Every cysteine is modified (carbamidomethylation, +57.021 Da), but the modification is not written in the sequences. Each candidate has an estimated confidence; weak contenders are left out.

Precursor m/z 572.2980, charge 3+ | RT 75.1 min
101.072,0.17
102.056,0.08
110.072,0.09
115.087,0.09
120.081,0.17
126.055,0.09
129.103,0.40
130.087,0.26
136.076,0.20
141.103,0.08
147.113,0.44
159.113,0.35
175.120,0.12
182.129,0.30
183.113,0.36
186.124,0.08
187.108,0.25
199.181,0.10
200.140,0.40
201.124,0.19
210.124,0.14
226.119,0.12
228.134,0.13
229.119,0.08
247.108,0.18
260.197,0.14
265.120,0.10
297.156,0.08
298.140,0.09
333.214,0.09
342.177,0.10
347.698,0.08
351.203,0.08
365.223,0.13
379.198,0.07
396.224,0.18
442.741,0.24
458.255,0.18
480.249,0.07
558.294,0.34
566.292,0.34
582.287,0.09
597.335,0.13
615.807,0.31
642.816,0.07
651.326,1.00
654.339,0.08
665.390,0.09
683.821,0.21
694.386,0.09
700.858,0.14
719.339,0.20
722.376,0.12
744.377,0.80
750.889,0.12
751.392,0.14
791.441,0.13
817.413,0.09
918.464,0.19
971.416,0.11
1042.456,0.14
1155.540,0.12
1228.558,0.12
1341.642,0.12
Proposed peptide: QVSVADAEQRGENALK
Posterior probability: 0.99
Lower-ranked matches: none found
PTMs: none
Chemical formula: C70H119N23O27
Monoisotopic mass: 1713.8646 Da
Mass error: +4.4 ppm
Backbone bonds with an ion: 8 of 15
From protein: Keratin, type II cytoskeletal 4 (KRT4, P19013)
Protein's organism: Homo sapiens
Marked peaks: a1 101.072 | imm(E) 102.056 | y1-H2O 129.103 | y1-NH3 130.087 | y1 147.113 | int VS-CO 159.113 | int VS 187.108 | a2 200.140 | b2-H2O 210.124 | b2 228.134 | y2 260.197 | b3-H2O 297.156 | b3-NH3 298.140 | b4-H2O 396.224 | y8++ 458.255 | y10++ 558.294 | prec-H2O+++ 566.292 | b6-H2O 582.287 | y11++ 615.807 | y12-NH3++ 642.816 | y12++ 651.326 | b13-H2O++ 683.821 | y13++ 700.858 | b14-H2O++ 719.339 | y14++ 744.377

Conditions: The sample originates from Homo sapiens. Recorded for this sample: material: stimulated saliva; extract: LysC and trypsin digest; method: nano-LC C18 reversed phase, Q Exactive HF, top12 DDA HCD. Method used for fragmentation: HCD.